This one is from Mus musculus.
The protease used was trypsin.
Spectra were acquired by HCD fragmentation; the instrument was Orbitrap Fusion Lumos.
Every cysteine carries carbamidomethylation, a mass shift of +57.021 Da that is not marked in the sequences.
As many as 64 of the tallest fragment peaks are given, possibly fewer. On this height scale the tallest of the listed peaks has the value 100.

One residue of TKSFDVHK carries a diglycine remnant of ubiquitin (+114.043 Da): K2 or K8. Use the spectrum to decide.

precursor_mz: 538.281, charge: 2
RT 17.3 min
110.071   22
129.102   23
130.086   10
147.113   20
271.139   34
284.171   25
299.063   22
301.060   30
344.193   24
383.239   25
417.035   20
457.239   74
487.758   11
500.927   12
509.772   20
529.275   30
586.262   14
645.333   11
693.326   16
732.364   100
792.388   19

K2 bears the modification, and the peptide is TK[GG]SFDVHK. Ion(s) y2 at 284.171, y3 at 383.239 and y6 at 732.364: match for K2, no match for K8.

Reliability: confident, 99%
Annotated peaks: 110.071 imm H | 129.102 y1-H2O | 130.086 y1-NH3 | 147.113 y1 | 284.171 y2 | 344.193 b2 | 383.239 y3 | 487.758 y7^2 | 529.275 precursor-H2O^2 | 645.333 y5 | 693.326 b5 | 732.364 y6 | 792.388 b6